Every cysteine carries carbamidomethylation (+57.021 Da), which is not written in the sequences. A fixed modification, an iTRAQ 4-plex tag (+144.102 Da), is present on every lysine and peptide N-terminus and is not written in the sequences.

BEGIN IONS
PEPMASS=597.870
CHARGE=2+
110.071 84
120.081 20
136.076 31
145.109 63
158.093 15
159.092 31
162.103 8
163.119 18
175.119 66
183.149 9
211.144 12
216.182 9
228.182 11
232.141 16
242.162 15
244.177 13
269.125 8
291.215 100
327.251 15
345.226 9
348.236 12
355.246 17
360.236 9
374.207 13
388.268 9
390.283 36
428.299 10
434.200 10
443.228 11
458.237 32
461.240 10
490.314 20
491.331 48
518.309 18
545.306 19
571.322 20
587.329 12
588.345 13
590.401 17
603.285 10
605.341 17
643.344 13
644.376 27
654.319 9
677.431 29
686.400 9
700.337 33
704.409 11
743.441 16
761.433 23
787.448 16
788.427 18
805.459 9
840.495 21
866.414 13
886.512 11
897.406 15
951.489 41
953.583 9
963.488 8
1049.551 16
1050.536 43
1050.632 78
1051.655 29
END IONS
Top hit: PLYSVTVK - confident
Modifications: only the fixed ones
Matched intensity: 37%
Bonds covered: 7 of 7
Taxon: Mus musculus
Precursor neutral mass: 1193.725 Da
What each peak is:
y(1): 291.215
y(2): 390.283
y(3): 491.331
y(4): 590.401
y(5): 677.431
y(6): 840.495
y(7): 953.583
b(1): 242.162
b(2): 355.246
b(3): 518.309
b(4): 605.341
b(5): 704.409
b(6): 805.459
b(4)-H2O: 587.329
b(5)-H2O: 686.400
b(6)-H2O: 787.448
b(7)-H2O: 886.512
a(2): 327.251
a(3): 490.314
Imm-Y: 136.076
intact tag: 145.109

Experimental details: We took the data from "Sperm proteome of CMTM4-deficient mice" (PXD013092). Biological source: Mus musculus. Experimental condition: material: sperm; itraq mix: Cmtm4 knockout and wild type. Peptides were generated by digestion with trypsin. Instrument = Q Exactive.